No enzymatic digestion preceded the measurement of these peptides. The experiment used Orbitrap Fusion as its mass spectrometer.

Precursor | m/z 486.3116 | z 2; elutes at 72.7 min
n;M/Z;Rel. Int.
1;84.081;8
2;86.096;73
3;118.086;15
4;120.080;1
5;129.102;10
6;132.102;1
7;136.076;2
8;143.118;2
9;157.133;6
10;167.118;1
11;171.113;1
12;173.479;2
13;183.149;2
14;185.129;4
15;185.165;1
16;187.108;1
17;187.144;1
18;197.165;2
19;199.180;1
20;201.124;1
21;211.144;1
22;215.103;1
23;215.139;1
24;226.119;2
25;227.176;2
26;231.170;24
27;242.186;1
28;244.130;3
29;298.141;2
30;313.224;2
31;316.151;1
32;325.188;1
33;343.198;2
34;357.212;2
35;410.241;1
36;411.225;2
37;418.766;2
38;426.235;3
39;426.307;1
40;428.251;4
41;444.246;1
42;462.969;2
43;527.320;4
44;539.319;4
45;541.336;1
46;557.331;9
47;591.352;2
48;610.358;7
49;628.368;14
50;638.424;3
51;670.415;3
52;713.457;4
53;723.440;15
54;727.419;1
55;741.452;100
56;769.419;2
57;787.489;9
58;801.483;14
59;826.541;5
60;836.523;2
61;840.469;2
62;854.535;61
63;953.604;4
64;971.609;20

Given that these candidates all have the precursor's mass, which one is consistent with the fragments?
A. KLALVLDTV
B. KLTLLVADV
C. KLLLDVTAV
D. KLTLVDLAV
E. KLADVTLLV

KLADVTLLV, listed as E.

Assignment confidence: confident
Peak identities:
84.081,immonium K-NH3
86.096,immonium L/I
118.086,y1
157.133,LA-CO internal
185.129,LA internal
187.108,DV-CO internal
187.144,TL-CO internal
199.180,LL-CO internal
201.124,VT internal
215.103,DV internal
215.139,TL internal
227.176,LL internal
231.170,y2
242.186,b2
298.141,DVT-H2O internal
313.224,b3
316.151,DVT internal
410.241,b4-H2O
411.225,b4-NH3
418.766,b8-H2O 2+
428.251,b4
527.320,b5
610.358,b6-H2O
628.368,b6
713.457,a7
723.440,b7-H2O
741.452,b7
826.541,a8
836.523,b8-H2O
854.535,b8
971.609,precursor